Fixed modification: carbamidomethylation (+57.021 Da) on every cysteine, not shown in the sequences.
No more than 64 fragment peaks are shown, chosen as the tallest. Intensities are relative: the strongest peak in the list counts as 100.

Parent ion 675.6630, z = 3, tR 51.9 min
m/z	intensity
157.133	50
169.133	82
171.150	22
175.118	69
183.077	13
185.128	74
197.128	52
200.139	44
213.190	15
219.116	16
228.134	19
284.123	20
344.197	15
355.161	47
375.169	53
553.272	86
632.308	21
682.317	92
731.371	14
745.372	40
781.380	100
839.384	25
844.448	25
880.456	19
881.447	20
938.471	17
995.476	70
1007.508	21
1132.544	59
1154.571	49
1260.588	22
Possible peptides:
  NLM[+15.9949]VSAVNDGQVVEGGYTR, near certain, 99%
PTMs: oxidation on M3 | Bond coverage: 9 of 18 | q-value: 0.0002 | Residues the ladder does not order: N1-L2, V4-A6, N8-Q11, G15-T18
Peak assignments: 175.118 [y1]; 553.272 [y5]; 682.317 [y6]; 781.380 [y7]; 880.456 [y8]; 228.134 [b2]; 375.169 [b3]; 632.308 [b6]; 731.371 [b7]; 200.139 [a2]
Probable second peptide in the scan: IAQPADAVQHGVGYLSEDR, charge 3, m/z 676.00; its peaks: 185.128 [b2]; 839.384 [y7]; 995.476 [y9]; 1132.544 [y10]; 1260.588 [y11]

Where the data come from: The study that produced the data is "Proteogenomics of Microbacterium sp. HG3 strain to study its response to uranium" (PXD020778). The specimen is from Microbacterium sp. The digesting enzyme was trypsin. Data acquired on Q Exactive HF.